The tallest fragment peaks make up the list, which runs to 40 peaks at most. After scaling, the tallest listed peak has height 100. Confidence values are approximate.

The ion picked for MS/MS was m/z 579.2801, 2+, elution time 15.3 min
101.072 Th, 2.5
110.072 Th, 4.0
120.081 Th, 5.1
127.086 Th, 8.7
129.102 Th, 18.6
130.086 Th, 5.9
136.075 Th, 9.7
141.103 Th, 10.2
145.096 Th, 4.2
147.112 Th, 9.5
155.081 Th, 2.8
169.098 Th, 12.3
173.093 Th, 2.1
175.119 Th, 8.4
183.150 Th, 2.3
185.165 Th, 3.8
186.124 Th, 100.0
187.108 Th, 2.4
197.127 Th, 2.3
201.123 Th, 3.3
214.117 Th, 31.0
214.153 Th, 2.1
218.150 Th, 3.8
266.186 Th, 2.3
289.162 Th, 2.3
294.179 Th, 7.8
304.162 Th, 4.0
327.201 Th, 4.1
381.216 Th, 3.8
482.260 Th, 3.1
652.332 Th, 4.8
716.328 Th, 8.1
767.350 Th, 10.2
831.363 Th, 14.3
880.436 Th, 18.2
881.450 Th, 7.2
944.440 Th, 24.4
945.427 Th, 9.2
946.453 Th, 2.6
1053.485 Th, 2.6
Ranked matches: {"NVIDSM(ox)TYAK": "99%"}
Mods: oxidation on M6; Formula: C49H80N12O18S; Monoisotopic mass: 1156.5434 Da; Bond coverage: 7 of 9; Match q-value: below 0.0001; Order not shown by the fragments: N1-V2, S5-M6
Fragment ions: 129.102: y1-H2O | 130.086: y1-NH3 | 136.075: immonium Y | 147.112: y1 | 186.124: a2 | 201.123: y2-NH3 | 214.117: b2 | 218.150: y2 | 327.201: b3 | 381.216: y3 | 482.260: y4 | 652.332: y6-CH4SO | 716.328: y6 | 831.363: y7 | 880.436: y8-CH4SO | 944.440: y8

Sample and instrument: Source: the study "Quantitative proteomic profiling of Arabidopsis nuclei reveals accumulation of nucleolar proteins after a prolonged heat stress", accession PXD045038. The sample comes from Arabidopsis thaliana. The proteins underwent trypsin digestion. The instrument used was Q Exactive Plus.